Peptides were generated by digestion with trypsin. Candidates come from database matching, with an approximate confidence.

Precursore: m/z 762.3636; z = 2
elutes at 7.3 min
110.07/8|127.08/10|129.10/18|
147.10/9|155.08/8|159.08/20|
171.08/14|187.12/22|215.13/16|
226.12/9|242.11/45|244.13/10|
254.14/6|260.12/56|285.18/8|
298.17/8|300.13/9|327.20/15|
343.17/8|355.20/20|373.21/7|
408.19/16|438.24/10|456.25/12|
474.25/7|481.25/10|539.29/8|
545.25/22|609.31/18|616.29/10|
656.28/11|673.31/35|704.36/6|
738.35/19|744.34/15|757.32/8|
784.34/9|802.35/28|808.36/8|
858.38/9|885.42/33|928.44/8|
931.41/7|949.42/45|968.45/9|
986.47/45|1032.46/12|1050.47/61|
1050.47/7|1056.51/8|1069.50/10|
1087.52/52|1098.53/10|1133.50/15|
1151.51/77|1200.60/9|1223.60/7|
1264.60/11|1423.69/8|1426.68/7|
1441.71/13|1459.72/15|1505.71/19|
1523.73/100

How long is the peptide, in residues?
14 amino acid residues.

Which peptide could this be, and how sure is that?
TGTLTTFEGAHNM[Oxidation]K, firm

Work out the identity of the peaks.
110.07 immonium H; 159.08 b2; 242.11 b3-H2O; 260.12 b3; 355.20 b4-H2O; 408.19 y3; 456.25 b5-H2O; 474.25 b5; 481.25 y4-CH4SO; 545.25 y4; 609.31 y6-CH4SO; 616.29 y5; 656.28 y6-NH3; 673.31 y6; 704.36 b7-H2O; 738.35 y7-CH4SO; 784.34 y7-H2O; 802.35 y7; 885.42 y8-CH4SO; 931.41 y8-H2O; 949.42 y8; 986.47 y9-CH4SO; 1032.46 y9-H2O; 1050.47 y9; 1087.52 y10-CH4SO; 1133.50 y10-H2O; 1151.51 y10; 1200.60 y11-CH4SO; 1264.60 y11